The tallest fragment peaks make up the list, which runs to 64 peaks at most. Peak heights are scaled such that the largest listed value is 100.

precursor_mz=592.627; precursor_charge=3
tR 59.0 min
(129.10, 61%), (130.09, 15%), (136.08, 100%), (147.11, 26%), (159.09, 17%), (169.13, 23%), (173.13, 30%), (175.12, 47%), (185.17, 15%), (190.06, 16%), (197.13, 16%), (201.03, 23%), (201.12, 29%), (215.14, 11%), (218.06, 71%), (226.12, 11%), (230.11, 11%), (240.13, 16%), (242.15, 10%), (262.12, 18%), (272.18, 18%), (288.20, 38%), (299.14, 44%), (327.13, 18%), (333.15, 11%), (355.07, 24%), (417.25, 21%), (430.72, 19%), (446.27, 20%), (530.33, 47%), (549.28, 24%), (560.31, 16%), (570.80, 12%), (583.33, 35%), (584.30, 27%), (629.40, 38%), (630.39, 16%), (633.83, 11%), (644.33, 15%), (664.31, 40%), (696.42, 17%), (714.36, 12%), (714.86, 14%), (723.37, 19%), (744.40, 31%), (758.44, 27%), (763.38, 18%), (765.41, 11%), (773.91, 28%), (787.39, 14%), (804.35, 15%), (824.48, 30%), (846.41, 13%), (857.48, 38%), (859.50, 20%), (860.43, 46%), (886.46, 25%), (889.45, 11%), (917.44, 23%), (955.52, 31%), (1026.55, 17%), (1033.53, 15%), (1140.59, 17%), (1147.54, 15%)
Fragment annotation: 175.12 y1 +R, 288.20 y2 +L, 446.27 y4 +TG, 583.33 y5 +H, 824.48 y7 +QL, 955.52 y8 +M, 1026.55 y9 +A, 1140.59 y10 +N, 570.80 y10^2, 644.33 y11^2 +F, 723.37 y13^2 +GT, 218.06 b2 +GC[+57.0215], 714.36 y13-H2O^2, 714.86 y13-NH3^2, 190.06 a2, 333.15 int. FNA
Candidates, best first:
1) GC[+57.0215]IGTFNAMQLHTGLR, 99%
Monoisotopic mass: 1774.8607 Da
Matched intensity: 26%
Cleavages seen: 11 of 15
Residues whose order the peaks leave open: G1-C2, G4-T5, Q10-L11, T13-G14
Probably co-isolated: YKYGYEIPVDTLC[+57.0215]R (3+), giving 549.28 y4, 664.31 y5, 763.38 y6, 804.35 b6, 860.43 y7, 917.44 b7

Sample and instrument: Sample species: Nasonia vitripennis. Protease: trypsin. These spectra were measured on Q Exactive HF.